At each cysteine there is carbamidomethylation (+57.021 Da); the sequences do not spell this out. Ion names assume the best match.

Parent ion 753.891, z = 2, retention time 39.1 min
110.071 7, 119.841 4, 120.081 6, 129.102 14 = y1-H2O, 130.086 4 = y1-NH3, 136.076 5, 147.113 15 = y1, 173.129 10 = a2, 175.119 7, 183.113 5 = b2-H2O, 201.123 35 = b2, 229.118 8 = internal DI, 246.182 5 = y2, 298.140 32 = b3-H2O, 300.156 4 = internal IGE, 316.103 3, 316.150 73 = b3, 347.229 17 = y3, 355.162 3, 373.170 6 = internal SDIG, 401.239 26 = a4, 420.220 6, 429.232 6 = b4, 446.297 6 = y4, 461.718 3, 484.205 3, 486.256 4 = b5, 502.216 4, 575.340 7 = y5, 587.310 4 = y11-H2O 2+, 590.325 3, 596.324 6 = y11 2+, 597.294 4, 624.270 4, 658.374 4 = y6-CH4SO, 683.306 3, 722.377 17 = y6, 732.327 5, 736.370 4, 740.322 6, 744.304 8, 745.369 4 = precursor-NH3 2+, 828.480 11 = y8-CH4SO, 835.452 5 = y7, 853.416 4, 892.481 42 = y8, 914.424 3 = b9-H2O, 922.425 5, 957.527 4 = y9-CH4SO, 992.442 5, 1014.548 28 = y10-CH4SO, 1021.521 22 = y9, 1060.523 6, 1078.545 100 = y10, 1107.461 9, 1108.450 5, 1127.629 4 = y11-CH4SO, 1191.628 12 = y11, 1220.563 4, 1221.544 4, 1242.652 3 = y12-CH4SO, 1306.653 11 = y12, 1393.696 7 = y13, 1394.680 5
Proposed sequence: LSDIGEGIM(+15.99)EVTVK [0.99]
PTMs: oxidation on M9
Molecular formula: C64H111N15O24S
Theoretical neutral mass: 1505.7647 Da
Share of listed intensity explained: 80%
Bonds covered: 13 of 13
Neutral mass: 1505.767 Da
Order not shown by the fragments: none

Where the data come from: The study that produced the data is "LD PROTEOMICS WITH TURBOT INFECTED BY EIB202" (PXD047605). The biological source of the sample is Scophthalmus maximus. Sample conditions: material: liver lipid droplets; time: 48 hours post-injection; treatment: PBS injection (control). The peptides result from digestion with trypsin. Spectra were recorded on Q Exactive HF using HCD fragmentation.